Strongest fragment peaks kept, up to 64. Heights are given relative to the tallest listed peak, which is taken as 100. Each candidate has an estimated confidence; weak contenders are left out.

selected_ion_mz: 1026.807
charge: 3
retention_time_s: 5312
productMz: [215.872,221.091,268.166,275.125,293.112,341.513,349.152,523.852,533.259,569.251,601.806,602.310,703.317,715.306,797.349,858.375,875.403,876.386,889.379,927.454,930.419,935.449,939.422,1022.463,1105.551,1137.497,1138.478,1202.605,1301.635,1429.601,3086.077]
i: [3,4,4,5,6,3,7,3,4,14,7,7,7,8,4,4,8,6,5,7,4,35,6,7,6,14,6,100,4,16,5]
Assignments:
m/z 533.26: y5
m/z 935.45: y9
m/z 1105.55: y11
m/z 1202.61: y12
m/z 601.81: y12++
m/z 275.13: b2
m/z 703.32: b6
m/z 875.40: b8
m/z 1022.46: b9
m/z 1137.50: b10
m/z 569.25: b10++
m/z 1429.60: b12
m/z 715.31: b12++
m/z 889.38: b15++
m/z 221.09: int YG
m/z 268.17: int PGL
m/z 293.11: int YE
m/z 349.15: int YGQ
m/z 602.31: y12++ 13C
Likeliest peptide: HHDVDVTAFDYEYGQVPGLPAAYAADEK [90%]
Chemical formula: C139H196N34O46
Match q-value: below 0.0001
Protein match: 5'-methylthioadenosine/S-adenosylhomocysteine nucleosidase (mtnN, O32028)
Neutral mass: 3077.399 Da

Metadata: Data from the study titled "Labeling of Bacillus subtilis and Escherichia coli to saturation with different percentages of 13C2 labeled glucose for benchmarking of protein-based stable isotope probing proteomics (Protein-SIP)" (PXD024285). Organisms in this study: Escherichia coli and Bacillus subtilis subsp. subtilis 6051-HGW. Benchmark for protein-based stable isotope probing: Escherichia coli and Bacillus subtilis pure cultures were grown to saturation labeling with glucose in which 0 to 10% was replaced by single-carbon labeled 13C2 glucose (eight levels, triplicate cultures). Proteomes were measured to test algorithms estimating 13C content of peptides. Conditions of this sample: strain: ATCC 6051; material: cells; medium: Bacillus minimal medium with glucose; treatment: glucose-2-13C labeling; dose: 0% 13C2 glucose (natural abundance). Enzymatic digestion was performed using trypsin. Fragmentation by HCD; spectra measured on Q Exactive Plus.